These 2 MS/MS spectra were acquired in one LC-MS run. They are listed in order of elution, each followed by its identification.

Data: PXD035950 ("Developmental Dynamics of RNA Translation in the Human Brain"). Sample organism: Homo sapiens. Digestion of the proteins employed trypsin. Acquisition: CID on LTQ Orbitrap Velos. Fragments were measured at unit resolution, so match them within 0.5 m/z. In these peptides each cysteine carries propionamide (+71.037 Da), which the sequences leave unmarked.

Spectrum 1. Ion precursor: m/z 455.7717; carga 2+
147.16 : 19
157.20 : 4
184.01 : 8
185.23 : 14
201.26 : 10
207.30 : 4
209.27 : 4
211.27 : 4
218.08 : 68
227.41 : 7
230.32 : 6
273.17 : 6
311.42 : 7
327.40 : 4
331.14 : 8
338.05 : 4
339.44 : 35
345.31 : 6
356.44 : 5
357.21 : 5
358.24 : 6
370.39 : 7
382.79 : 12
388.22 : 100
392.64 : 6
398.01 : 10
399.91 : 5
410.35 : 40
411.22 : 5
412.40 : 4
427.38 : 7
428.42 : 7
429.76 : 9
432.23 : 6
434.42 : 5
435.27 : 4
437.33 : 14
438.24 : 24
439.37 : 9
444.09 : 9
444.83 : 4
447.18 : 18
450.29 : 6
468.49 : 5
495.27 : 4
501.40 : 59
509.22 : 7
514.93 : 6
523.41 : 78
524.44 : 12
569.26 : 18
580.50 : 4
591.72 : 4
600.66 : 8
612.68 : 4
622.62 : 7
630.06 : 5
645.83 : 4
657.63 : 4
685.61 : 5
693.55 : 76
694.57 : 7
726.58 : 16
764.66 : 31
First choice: GVPGPATLAK, probability 99%
Mass error: +0.5 ppm | Measured neutral mass: 909.529 Da
Ions assigned: y1 +K 147.16; y2 +A 218.08; y3 +L 331.14; y4 +T 432.23; y6 +PA 600.66; y7 +G 657.63; b2 +GV 157.20; b4 +PG 311.42; b7 +PAT 580.50; b8 +L 693.55; b9 +A 764.66; y2-NH3 201.26; precursor-H2O++ 447.18; b8 iso1 694.57

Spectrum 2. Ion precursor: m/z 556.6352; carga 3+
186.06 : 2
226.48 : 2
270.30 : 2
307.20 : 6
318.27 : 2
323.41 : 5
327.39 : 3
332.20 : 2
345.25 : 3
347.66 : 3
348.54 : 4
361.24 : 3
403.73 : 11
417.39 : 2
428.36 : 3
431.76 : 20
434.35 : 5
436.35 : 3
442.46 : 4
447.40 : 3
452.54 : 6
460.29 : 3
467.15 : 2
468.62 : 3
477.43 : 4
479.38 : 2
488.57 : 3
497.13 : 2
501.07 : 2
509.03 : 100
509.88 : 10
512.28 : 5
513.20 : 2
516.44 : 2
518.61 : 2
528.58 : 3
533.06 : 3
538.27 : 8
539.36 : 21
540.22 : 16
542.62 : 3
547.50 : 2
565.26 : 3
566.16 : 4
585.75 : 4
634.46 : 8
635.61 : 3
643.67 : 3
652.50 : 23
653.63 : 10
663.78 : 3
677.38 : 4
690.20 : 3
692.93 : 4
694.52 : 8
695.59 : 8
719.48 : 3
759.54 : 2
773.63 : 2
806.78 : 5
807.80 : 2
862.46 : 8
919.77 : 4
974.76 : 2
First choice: PQTVILPGPAPW[+31.9898]GFR, probability 85%
Mass error: +0.4 ppm | Measured neutral mass: 1666.884 Da
Ions assigned: y5 694.52; y7 +PA 862.46; y7++ 431.76; y9++ +PG 509.03; b3 +PQT 327.39; b5 +VI 539.36; b6 +L 652.50; b8++ +PG 403.73; b10 +PA 974.76; b6-H2O 634.46; b6-H2O iso1 635.61; b6 iso1 653.63